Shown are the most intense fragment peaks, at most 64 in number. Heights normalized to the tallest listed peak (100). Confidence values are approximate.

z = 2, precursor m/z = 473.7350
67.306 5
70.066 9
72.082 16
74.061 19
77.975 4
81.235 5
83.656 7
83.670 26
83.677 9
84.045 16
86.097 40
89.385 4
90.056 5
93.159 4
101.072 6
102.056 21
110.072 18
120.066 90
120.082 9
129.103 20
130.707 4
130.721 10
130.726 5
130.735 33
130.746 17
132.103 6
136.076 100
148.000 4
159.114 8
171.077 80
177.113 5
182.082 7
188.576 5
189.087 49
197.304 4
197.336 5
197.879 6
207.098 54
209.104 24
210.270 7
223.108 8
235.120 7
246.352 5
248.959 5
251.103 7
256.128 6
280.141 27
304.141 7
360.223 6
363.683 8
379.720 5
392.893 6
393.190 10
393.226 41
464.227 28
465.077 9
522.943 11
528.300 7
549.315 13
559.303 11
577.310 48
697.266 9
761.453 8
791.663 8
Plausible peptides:
  SPHAAIYST (confidence 0.99)
Monoisotopic mass: 945.4556 Da; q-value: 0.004; Protein match: Gamma-adducin (ADD3, Q9UEY8); Organism: Homo sapiens; Observed mass: 945.455 Da; Order not shown by the fragments: S1-A4
Peak labels:
* 70.066 = imm. P
* 74.061 = imm. T
* 86.097 = imm. L/I
* 102.056 = y1-H2O+
* 110.072 = imm. H
* 120.066 = y1+
* 136.076 = imm. Y
* 189.087 = y2-H2O+
* 207.098 = y2+
* 209.104 = int(HA)
* 223.108 = int(YS-CO)
* 235.120 = int(PH)
* 251.103 = int(YS)
* 280.141 = int(HAA)
* 304.141 = b3-H2O+
* 393.190 = b4+
* 393.226 = int(HAAI)
* 464.227 = b5+
* 549.315 = a6+
* 559.303 = b6-H2O+
* 577.310 = b6+

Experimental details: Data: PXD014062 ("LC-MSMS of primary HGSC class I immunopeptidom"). Species of origin: Homo sapiens. Sample conditions: material: ovarian tumor tissue; clinical group: high-grade serous ovarian carcinoma; extract: MHC class I immunoprecipitated peptides (W6/32). The experiment did not involve protease digestion of the sample. The measurements were made on Q Exactive HF.